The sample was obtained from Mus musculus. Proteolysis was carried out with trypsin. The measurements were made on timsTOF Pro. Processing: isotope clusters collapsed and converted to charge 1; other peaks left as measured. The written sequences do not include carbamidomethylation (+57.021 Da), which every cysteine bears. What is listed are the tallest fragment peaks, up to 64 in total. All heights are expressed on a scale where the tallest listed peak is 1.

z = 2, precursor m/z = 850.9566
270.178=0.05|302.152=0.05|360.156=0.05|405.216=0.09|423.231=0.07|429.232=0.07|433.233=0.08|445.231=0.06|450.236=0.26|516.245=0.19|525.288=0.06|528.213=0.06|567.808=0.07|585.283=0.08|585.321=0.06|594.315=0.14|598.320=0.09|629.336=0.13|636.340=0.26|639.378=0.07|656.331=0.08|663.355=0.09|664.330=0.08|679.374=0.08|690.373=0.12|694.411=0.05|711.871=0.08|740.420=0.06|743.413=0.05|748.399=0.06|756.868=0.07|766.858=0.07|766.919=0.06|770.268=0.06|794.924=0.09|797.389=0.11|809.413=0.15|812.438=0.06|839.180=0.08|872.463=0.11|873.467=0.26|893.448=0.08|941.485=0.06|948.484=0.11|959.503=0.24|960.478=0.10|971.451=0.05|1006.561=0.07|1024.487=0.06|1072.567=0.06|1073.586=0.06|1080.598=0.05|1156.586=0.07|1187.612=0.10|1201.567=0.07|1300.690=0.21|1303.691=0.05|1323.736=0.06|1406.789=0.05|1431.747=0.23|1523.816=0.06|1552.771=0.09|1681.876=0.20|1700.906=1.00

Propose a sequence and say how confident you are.
1. LGVMIDLSHVSVATMK [confident]

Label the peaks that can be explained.
b3 = 270.178, int IDLS = 429.232, y4 = 450.236, b11-18^2 = 567.808, y11^2 = 594.315, b6 = 629.336, y6 = 636.340, y8 = 872.463, y9-18 = 941.485, b9-18 = 948.484, y9 = 959.503, y10 = 1072.567, y11 = 1187.612, y12 = 1300.690, y13 = 1431.747, prec = 1700.906

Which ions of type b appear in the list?
b3 and b6.

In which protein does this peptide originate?
Dipeptidase 1 (Dpep1, P31428), residues 206 to 221.

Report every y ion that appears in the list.
y4, y6, y8, y9, y10, y11, y12 and y13.

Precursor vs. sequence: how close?
Theoretical m/z 850.9573; mass error -0.9 ppm.